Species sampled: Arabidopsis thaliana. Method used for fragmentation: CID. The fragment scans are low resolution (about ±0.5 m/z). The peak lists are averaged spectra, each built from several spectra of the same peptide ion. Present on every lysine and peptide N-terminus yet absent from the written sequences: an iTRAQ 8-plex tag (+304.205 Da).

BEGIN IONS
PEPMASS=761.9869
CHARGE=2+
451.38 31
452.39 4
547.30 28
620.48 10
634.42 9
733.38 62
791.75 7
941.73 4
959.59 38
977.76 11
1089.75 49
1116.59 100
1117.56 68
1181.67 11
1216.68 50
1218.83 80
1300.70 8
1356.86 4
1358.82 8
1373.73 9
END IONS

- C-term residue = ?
  Lysine (K).

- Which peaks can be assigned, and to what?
  451.38: y1 +K, 1089.75: y7, 547.30: b2 +EI, 733.38: b4 +AD, 959.59: b6 +IL, 941.73: b6-H2O, 452.39: y1 iso1

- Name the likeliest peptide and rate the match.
    EIADILLK	high